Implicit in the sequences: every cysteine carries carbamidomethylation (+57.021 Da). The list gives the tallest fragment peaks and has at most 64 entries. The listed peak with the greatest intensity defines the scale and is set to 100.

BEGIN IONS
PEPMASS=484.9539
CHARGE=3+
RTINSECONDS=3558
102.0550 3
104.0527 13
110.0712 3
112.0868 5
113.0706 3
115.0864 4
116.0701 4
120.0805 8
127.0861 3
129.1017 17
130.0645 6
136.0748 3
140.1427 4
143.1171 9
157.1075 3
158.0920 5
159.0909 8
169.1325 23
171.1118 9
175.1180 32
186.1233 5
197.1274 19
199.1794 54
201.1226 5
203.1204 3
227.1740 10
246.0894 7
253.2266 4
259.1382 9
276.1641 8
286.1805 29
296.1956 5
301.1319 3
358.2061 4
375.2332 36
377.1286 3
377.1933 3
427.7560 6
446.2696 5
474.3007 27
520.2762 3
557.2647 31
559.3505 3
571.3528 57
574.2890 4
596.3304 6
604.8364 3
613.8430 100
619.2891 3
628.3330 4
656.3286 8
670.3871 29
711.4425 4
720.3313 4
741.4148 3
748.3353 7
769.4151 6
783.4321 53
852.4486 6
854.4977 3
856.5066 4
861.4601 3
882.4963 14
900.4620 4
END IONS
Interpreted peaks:
ion	m/z
R-17 immonium	112.0868
int. LG-28	143.1171
y1-18	157.1075
y1-17	158.0920
int. VP-28	169.1325
int. LG	171.1118
y1	175.1180
int. VP	197.1274
a2	199.1794
int. VT	201.1226
b2	227.1740
y2-17	259.1382
y2	276.1641
y5(2+)	286.1805
int. VPV	296.1956
y3-17	358.2061
y3	375.2332
y4	474.3007
y9-17(2+)	520.2762
y5	571.3528
y11-18(2+)	604.8364
y11(2+)	613.8430
y12(2+)	670.3871
b7	783.4321
b8	882.4963
Rank 1: LLGLRDDVPVVTR (99%)
Precursor error: -4.2 ppm | Explained intensity: 72% | Source protein: Putative Phosphoglycolate phosphatase (NITMOv2_2001, A0A0K2GBU9) | Location: 132-144 | Order not fixed by the main ion series: G3-D7

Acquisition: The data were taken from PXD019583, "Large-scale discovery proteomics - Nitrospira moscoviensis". The sample originates from Nitrospira moscoviensis. Experimental condition: run type: fraction series; strain: M-1; genome: NZ_CP011801.1; material: cells; medium: NOB mineral salts medium with nitrite; setting: membrane bioreactor, steady state; extract: soluble protein fraction, high pH reversed-phase fractionated; fraction: high pH fraction 6. Protein cleavage by trypsin. Measurements were performed with Q Exactive as the instrument.